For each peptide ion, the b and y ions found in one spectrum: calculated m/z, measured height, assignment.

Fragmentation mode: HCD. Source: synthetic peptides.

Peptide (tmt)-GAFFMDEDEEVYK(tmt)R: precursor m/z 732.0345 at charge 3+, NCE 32
120.081	100	imm. F
175.119	370	y1+
266.692	30	y2++
287.192	130	b1+
348.224	70	y3++
358.229	230	b2+
397.758	340	y4++
462.279	290	y5++
505.297	330	b3+
526.801	999	y6++
532.377	30	y2+
584.314	200	y7++
648.835	599	y8++
652.366	400	b4+
695.440	80	y3+
706.349	60	y9++
771.869	80	y10++
783.406	180	b5+
794.509	60	y4+
845.403	90	y11++
898.433	490	b6+
918.937	100	y12++
923.551	40	y5+
954.456	50	y13++
1010.492	210	b13++
1027.476	100	b7+
1052.594	70	y6+
1142.503	340	b8+
1167.621	40	y7+
1271.545	90	b9+
1296.663	40	y8+
1400.588	90	b10+
1411.690	50	y9+
1499.656	20	b11+
1542.731	30	y10+

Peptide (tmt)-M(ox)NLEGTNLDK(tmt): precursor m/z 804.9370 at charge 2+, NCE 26
376.276	999	y1+
377.206	91	b1+
733.375	182	b4+
876.499	272	y6+
1005.541	91	y7+
1233.598	272	b9+

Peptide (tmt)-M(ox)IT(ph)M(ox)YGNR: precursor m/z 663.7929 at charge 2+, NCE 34
175.119	999	y1+
289.162	130	y2+
346.183	579	y3+
377.206	549	b1+
490.290	350	b2+
509.247	699	y4+
656.282	919	y5+

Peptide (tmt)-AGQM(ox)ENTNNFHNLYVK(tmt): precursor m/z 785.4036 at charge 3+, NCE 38
120.081	240	imm. F
301.207	160	b1+
358.229	80	b2+
376.276	999	y1+
475.344	709	y2+
486.287	300	b3+
501.800	110	y6++
633.323	90	b4+
638.407	839	y3+
745.338	40	b11++
751.492	599	y4+
762.365	180	b5+
865.534	529	y5+
876.408	60	b6+
977.456	70	b7+
1002.593	140	y6+
1027.502	110	y15++
1149.662	40	y7+
1205.542	90	b9+
1352.610	60	b10+

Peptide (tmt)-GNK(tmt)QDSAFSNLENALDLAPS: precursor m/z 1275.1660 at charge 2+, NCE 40
203.103	320	y2+
274.140	30	y3+
287.192	40	b1+
401.235	50	b2+
754.399	999	b10++
758.492	60	b3+
810.941	280	b11++
875.462	320	b12++
886.551	50	b4+
932.484	250	b13++
968.002	90	b14++
1001.578	250	b5+
1024.544	10	b15++
1082.058	50	b16++
1088.610	60	b6+
1159.647	80	b7+
1306.716	50	b8+
1393.748	20	b9+
1507.791	30	b10+

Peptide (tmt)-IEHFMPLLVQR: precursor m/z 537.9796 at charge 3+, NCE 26
175.119	20	y1+
303.178	20	y2+
305.182	310	b3++
363.237	440	y6++
378.716	929	b4++
402.246	60	y3+
428.757	70	y7++
444.236	370	b5++
472.297	60	b2+
492.762	30	b6++
515.330	130	y4+
549.304	40	b7++
605.846	20	b8++
609.356	410	b3+
628.414	80	y5+
725.467	999	y6+
756.424	130	b4+
856.507	150	y7+
887.465	180	b5+
1003.576	30	y8+

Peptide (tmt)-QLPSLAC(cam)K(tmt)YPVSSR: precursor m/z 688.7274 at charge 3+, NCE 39
175.119	891	y1+
262.151	54	y2+
349.183	81	y3+
358.229	999	b1+
471.313	594	b2+
533.316	54	y7++
545.304	297	y5+
613.332	54	y8++
648.850	81	y9++
655.398	162	b4+
678.907	297	b8++
705.392	54	y10++
708.367	135	y6+
748.908	54	y11++
760.439	243	b9++
768.482	108	b5+
797.435	702	y12++
839.519	54	b6+
853.977	270	y13++
858.500	54	b11++
902.016	27	b12++
1225.656	27	y8+
1296.693	27	y9+
1593.862	54	y12+

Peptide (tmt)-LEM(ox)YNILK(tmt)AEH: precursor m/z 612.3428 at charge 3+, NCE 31
156.077	999	y1+
285.119	160	y2+
343.254	70	b1+
356.156	310	y3+
357.211	100	y4++
413.753	230	y5++
470.295	100	y6++
472.297	110	b2+
527.316	70	y7++
619.332	360	b3+
713.414	380	y4+
740.436	330	b8++
775.954	200	b9++
782.396	110	b4+
826.498	340	y5+
840.476	719	b10++
896.439	240	b5+
939.582	50	y6+
1009.523	110	b6+

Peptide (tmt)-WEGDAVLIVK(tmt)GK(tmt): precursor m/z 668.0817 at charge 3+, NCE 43
376.276	260	y1+
395.781	150	y3++
416.250	410	b1+
433.297	819	y2+
445.315	210	y4++
501.857	230	y5++
545.292	350	b2+
558.399	150	y6++
602.314	80	b3+
607.934	60	y7++
643.452	210	y8++
717.341	999	b4+
729.476	130	y10++
785.474	60	b10++
788.378	719	b5+
790.555	350	y3+
793.998	100	y11++
813.985	20	b11++
887.446	649	b6+
889.624	370	y4+
1000.530	470	b7+
1002.708	200	y5+
1113.614	160	b8+
1115.792	140	y6+
1212.683	60	b9+
1214.860	30	y7+
1285.897	20	y8+

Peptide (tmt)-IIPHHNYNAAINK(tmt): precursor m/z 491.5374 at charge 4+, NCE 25
245.663	40	y2++
302.205	70	y3++
376.276	250	y1+
406.891	220	b8+++
414.258	20	b5++
430.570	190	b9+++
454.249	20	b10+++
456.338	30	b2+
471.280	50	b6++
490.319	819	y2+
491.944	50	b11+++
552.811	110	b7++
603.403	340	y3+
609.833	370	b8++
645.351	889	b9++
674.440	20	y4+
680.870	999	b10++
690.450	40	b4+
737.412	60	b11++
827.509	10	b5+

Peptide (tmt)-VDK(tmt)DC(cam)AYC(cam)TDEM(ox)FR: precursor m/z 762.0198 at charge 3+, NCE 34
175.119	330	y1+
322.187	120	y2+
329.239	180	b1+
401.265	70	b3++
444.266	420	b2+
458.779	999	b4++
469.223	80	y3+
538.794	210	b5++
574.313	480	b6++
598.265	240	y4+
655.844	400	b7++
713.292	20	y5+
735.860	220	b8++
786.384	70	b9++
843.897	979	b10++
908.418	400	b11++
916.550	30	b4+
920.897	70	y12++
981.936	70	b12++
1055.470	40	b13++
1368.502	30	y10+

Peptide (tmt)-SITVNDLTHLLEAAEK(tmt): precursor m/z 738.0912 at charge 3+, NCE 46
317.202	260	b1+
376.276	340	y1+
430.286	310	b2+
505.318	180	y2+
531.334	529	b3+
576.355	200	y3+
605.835	30	b9++
630.402	340	b4+
647.393	230	y4+
744.445	160	b5+
776.435	150	y5+
841.470	30	y13++
859.472	999	b6+
889.519	160	y6+
972.556	210	b7+
1002.603	60	y7+
1073.604	190	b8+

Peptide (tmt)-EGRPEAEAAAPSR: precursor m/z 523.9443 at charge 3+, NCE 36
175.119	410	y1+
286.671	270	b3++
359.204	190	y3+
399.719	160	b5++
416.234	30	b2+
430.241	130	y4+
435.238	60	b6++
499.759	170	b7++
501.278	190	y5+
535.277	110	b8++
570.796	460	b9++
572.315	330	y6+
606.315	999	b10++
654.841	50	b11++
698.357	220	b12++
701.358	180	y7+
772.395	190	y8+
901.437	20	y9+
998.510	220	b7+
1140.585	40	b9+
1211.622	30	b10+